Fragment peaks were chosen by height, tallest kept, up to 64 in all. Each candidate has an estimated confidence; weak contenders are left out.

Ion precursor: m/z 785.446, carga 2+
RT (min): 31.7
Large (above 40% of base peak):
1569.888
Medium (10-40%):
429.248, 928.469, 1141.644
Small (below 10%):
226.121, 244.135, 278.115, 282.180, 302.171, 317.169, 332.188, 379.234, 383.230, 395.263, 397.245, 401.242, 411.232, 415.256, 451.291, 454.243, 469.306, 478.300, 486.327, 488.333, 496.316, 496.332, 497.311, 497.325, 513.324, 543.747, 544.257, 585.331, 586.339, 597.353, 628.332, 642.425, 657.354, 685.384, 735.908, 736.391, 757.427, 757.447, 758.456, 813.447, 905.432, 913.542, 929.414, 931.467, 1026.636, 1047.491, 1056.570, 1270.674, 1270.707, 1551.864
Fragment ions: y3 at 332.188, y4 at 429.248, y6 at 657.354, y8 at 813.447, y9 at 928.469, y10 at 1056.570, y11 2+ at 585.331, y12 at 1270.707, y13 2+ at 685.384, y14 2+ at 735.908, b4 at 401.242, b6 at 642.425, b7 at 757.447, b9 at 913.542, b10 at 1026.636, b11 at 1141.644, b3-H2O at 282.180, b4-H2O at 383.230, b5-H2O at 496.316, prec at 1569.888, internal TVT at 302.171, internal TVTL at 415.256
Candidate peptides:
1. VTVTLKN[Deamidated]GVLDPQGK | confident, 99%
Modifications: deamidation on N7 | Share of listed intensity explained: 76% | Cleavages seen: 11 of 14 | Protein match: Phosphoribosylformylglycinamidine synthase subunit PurS (purS, Q57DR4) | Taxon: Brucella abortus | Observed mass: 1568.877 Da | Stretches of unproven order: G8-V9, Q13-K15

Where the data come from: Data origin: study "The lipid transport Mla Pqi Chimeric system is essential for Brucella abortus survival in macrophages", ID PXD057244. Species of origin: Brucella abortus. Experimental condition: material: cell lysate; extract: Strep-tag affinity pull-down of MpcA (MagStrep XT beads). Enzyme used for proteolysis: trypsin. Data acquired on timsTOF Pro.